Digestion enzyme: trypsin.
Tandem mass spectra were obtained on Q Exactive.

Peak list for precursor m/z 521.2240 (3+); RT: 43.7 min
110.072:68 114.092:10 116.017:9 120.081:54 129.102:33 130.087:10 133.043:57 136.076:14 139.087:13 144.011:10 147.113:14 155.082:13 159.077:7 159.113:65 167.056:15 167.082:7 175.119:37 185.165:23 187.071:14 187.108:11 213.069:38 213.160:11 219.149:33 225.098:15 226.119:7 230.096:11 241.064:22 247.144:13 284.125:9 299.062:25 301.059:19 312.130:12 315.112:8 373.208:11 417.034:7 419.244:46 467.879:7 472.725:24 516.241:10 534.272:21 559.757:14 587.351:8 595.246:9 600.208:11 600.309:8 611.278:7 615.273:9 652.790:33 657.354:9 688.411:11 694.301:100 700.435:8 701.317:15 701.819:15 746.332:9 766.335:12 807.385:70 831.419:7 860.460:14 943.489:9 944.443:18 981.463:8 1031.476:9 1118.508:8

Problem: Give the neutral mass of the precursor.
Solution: Evaluating 3 × (m/z − 1.00728) gives 1560.650 Da.

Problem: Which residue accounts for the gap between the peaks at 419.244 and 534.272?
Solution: The two peaks differ by 115.028; this matches aspartate (D), residue mass 115.027.

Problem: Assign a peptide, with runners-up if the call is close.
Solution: {"C[Carbamidomethyl]PGESSHIC[Carbamidomethyl]DMIR": 0.99}

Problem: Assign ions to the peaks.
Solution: [(175.119, "y1"), (419.244, "y3"), (534.272, "y4"), (694.301, "y5"), (807.385, "y6"), (944.443, "y7"), (472.725, "y7(2+)"), (1031.476, "y8"), (516.241, "y8(2+)"), (1118.508, "y9"), (559.757, "y9(2+)"), (652.790, "y11(2+)"), (701.317, "y12(2+)"), (467.879, "y12(3+)"), (315.112, "b3"), (615.273, "y10-18(2+)"), (600.208, "b6-18"), (133.043, "a1"), (230.096, "a2"), (155.082, "internal PG"), (159.077, "internal GE-28"), (187.071, "internal GE"), (225.098, "internal SH"), (284.125, "internal PGE"), (312.130, "internal SSH"), (595.246, "internal PGESSH"), (110.072, "immonium H"), (701.819, "y12(2+)+i")]